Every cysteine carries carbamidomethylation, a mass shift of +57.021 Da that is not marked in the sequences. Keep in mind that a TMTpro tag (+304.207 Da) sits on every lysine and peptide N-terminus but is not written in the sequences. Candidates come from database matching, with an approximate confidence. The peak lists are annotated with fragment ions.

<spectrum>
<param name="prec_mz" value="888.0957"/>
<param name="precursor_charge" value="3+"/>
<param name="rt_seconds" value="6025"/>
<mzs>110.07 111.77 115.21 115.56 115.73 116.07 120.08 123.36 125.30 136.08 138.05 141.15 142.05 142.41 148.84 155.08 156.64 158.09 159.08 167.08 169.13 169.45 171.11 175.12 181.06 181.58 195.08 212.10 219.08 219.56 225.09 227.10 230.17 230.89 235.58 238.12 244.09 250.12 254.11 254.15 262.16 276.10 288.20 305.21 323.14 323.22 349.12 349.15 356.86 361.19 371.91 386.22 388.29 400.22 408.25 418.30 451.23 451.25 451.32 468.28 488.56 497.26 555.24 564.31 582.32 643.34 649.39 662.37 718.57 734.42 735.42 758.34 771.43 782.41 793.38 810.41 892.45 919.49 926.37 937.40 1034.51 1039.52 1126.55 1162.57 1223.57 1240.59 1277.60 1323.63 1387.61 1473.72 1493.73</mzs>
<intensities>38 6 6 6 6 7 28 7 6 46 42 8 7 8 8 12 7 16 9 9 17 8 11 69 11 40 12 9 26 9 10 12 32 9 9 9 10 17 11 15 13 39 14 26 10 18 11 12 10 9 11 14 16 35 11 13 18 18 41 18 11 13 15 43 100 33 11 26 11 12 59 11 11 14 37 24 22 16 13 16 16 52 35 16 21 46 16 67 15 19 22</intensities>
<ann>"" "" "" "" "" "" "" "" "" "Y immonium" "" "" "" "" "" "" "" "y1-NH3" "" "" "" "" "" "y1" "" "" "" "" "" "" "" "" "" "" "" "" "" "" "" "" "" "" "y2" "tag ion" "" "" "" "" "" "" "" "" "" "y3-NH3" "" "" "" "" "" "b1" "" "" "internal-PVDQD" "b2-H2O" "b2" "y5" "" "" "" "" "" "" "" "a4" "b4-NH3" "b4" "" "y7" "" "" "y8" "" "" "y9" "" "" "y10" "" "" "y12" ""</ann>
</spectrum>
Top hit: YNPMYSEPVDQDYLPEELR
Certainty: near certain
Also possible: none
Modified residues: only the fixed ones
Formula: C113[13C]7H177N25[15N]2O39S
Calculated monoisotopic mass: 2661.2593 Da
Error: +2.2 ppm
Cleavages seen: 11 of 18
Protein: ATPase WRNIP1 (Wrnip1, Q91XU0)
Position in protein: 632-650
Neutral mass: 2661.265 Da
Order not fixed by the main ion series: P3-M4, Y5-E7, P8-V9, Y13-L14, P15-E17

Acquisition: The sample was prepared from Mus musculus. Conditions of this sample: material: chondrocytes; extract: total protein (unenriched); fraction: 05. The proteins underwent trypsin digestion. Acquired on Orbitrap Fusion Lumos.